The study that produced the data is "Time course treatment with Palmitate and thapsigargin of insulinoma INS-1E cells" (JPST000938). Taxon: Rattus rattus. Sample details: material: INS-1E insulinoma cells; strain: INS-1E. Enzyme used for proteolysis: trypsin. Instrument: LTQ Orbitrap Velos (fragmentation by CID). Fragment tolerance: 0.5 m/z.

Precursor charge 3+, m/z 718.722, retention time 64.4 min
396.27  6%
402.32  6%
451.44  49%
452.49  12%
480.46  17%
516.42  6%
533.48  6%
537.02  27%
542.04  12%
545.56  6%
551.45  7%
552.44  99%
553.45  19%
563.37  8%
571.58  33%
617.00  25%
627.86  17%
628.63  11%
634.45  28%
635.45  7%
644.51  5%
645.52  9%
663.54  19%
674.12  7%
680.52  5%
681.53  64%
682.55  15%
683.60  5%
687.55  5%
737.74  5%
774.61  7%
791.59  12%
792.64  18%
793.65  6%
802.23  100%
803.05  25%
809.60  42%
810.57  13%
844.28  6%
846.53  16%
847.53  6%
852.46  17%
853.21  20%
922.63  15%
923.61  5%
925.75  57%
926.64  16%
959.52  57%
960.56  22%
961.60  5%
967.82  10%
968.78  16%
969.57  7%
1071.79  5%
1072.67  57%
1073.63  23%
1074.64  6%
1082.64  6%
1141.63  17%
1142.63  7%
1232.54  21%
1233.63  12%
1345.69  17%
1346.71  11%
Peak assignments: 451.44 (y1); 452.49 (y1 13C); 480.46 (b6 2+); 537.02 (b7 2+); 542.04 (y6 2+); 552.44 (y2); 553.45 (y2 13C); 563.37 (b2); 617.00 (b8 2+); 634.45 (b3); 635.45 (b3 13C); 663.54 (y3-H2O); 681.53 (y3); 682.55 (y3 13C); 737.74 (b10 2+); 791.59 (y4-H2O); 802.23 (b11 2+); 809.60 (y4); 810.57 (y4 13C); 846.53 (b5); 847.53 (b5 13C); 922.63 (y5); 923.61 (y5 13C); 959.52 (b6); 960.56 (b6 13C); 1072.67 (b7); 1073.63 (b7 13C); 1082.64 (y6); 1345.69 (b9); 1346.71 (b9 13C)
Possible identities:
* [iTRAQ8plex]-EEAPDILC[Carbamidomethyl]LQETK[iTRAQ8plex] - confident
Modifications: an iTRAQ 8-plex tag on the N-terminus, carbamidomethylation on C8 and an iTRAQ 8-plex tag on K13 | Monoisotopic mass: 2153.1499 Da | Matched intensity: 66% | Bond coverage: 10 of 12 | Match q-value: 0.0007 | Precursor neutral mass: 2153.144 Da | Order not shown by the fragments: E1-E2, P4-D5